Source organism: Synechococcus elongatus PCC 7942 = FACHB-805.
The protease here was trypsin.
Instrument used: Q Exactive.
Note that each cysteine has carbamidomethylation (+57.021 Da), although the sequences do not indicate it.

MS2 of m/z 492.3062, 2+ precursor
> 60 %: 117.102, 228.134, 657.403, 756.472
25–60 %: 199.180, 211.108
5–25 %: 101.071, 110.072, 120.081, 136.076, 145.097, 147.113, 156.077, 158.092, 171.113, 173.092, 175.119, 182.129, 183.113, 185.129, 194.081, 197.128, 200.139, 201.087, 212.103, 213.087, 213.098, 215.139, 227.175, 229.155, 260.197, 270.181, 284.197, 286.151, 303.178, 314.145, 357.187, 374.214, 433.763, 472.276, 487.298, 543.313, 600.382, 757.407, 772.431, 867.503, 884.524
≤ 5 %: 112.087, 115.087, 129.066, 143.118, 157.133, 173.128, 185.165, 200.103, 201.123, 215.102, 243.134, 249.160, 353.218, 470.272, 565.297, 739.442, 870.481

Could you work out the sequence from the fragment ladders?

The 2+ precursor at m/z 492.3062 corresponds to a neutral mass of 982.598 Da.

y series, reading in from the C-terminus, initial value water plus a proton (19.018):
y1 175.119: +156.101 = R
y(n) 303.178: +128.059 = a gap that could be Q, or A + G
y(n) 374.214: +71.036 = A
y(n) 487.298: +113.084 = L/I
y(n) 600.382: +113.084 = L/I
y(n) 657.403: +57.021 = G
y(n) 756.472: +99.069 = V
y(n) 884.524: +128.052 = Q
Delta mass, final y ion to intact peptide (MH+): 99.08 = V

From these steps alone: VQVGLLA[128.059 Da]R. Any L could be I.

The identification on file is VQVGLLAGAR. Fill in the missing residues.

128.059 = GA (calculated 128.059)
Whole peptide: calculated 982.592 Da, measured 982.598.

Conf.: near certain
Peaks accounted for:
m/z 101.071: Q immonium
m/z 112.087: R-17 immonium
m/z 129.066: internal AG
m/z 143.118: internal GL-28
m/z 157.133: internal LA-28
m/z 158.092: y1-17
m/z 171.113: internal GL
m/z 175.119: y1
m/z 185.129: internal LA
m/z 199.180: internal LL-28
m/z 200.103: internal AGA
m/z 200.139: a2
m/z 211.108: b2-17
m/z 227.175: internal LL
m/z 228.134: b2
m/z 270.181: internal VGL
m/z 284.197: internal GLL
m/z 286.151: y3-17
m/z 303.178: y3
m/z 357.187: y4-17
m/z 374.214: y4
m/z 470.272: y5-17
m/z 487.298: y5
m/z 600.382: y6
m/z 657.403: y7
m/z 739.442: y8-17
m/z 756.472: y8
m/z 867.503: y9-17
m/z 884.524: y9